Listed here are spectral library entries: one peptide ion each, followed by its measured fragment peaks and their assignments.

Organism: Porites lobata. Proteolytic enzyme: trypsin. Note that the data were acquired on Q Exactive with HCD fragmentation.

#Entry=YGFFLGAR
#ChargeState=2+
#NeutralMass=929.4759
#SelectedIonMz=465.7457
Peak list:
69.071  3%; 70.066  16%; 72.082  12%; 74.061  2%; 84.045  2%
84.081  5%; 86.097  100% <immonium L/I>; 89.060  3%; 104.053  3%; 116.071  3%
120.081  79% <immonium F>; 129.102  7%; 130.086  4%; 133.086  2%; 136.076  45% <immonium Y>
141.102  2%; 147.113  11%; 148.076  2%; 159.092  3%; 169.097  12%
173.128  2%; 175.119  6% <y1>; 183.113  5%; 183.149  3%; 185.165  2%
186.124  2%; 193.097  5% <a2>; 195.149  3%; 201.123  3%; 204.134  8%
207.113  4%; 207.639  2%; 210.025  2%; 211.108  3%; 217.133  2%
221.092  9% <b2>; 229.118  3%; 231.113  14%; 233.165  9% <FL-CO internal>; 246.181  12%
249.123  2%; 259.108  3%; 261.160  3% <FL internal>; 267.149  4%; 268.165  9%
303.177  9% <y3>; 316.166  3%; 317.218  4%; 327.719  2%; 344.197  5%
368.160  3% <b3>; 372.192  5%; 387.239  3%; 414.271  41%; 415.234  3%
416.262  12% <y4>; 543.329  3%; 561.339  16%; 563.330  12% <y5>; 587.351  3%
674.424  3%; 700.435  2%; 710.398  5% <y6>; 767.420  9% <y7>
Posterior probability: 99%

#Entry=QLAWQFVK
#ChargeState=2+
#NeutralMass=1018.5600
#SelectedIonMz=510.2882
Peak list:
72.082  34% <immonium V>; 84.045  16% <immonium Q-NH3>; 84.081  20% <immonium K-NH3>; 86.097  100% <immonium L/I>; 101.071  17% <a1>
104.053  7%; 120.081  35% <immonium F>; 129.066  8%; 129.102  30% <y1-H2O>; 130.065  8%
130.086  29% <y1-NH3>; 132.081  12%; 133.043  20%; 136.076  8%; 141.066  5%
147.113  60% <y1>; 159.092  50% <immonium W>; 166.086  5%; 169.134  5%; 185.092  5%
187.087  9%; 188.049  8%; 196.144  33%; 197.128  42%; 201.123  10%
214.155  32% <a2>; 219.149  7% <FV-CO internal>; 224.139  16% <b2-H2O>; 225.123  7% <b2-NH3>; 230.129  5% <AW-CO internal>
242.150  8% <b2>; 246.181  17% <y2>; 247.144  7% <FV internal>; 258.124  13% <AW internal>; 260.197  5%
261.160  5% <y4²⁺>; 276.134  5% <QF internal>; 280.166  5%; 295.176  6% <b3-H2O>; 305.160  9%
315.145  11% <WQ internal>; 319.122  30%; 345.683  5% <y5-NH3²⁺>; 347.117  5%; 354.197  5% <y5²⁺>
386.182  9% <AWQ internal>; 393.249  22% <y3>; 444.281  24%; 454.244  5%; 462.144  9%
482.238  7% <b4-NH3>; 500.748  5%; 501.282  47% <precursor-H2O²⁺>; 503.298  7% <y4-H2O>; 504.280  13% <y4-NH3>
521.309  21% <y4>; 533.249  5% <AWQF internal>; 557.365  6%; 609.314  14% <b5-H2O>; 672.394  20%
707.387  19% <y5>; 756.383  11% <b6-H2O>; 778.424  31% <y6>; 855.455  5% <b7-H2O>
Posterior probability: 99%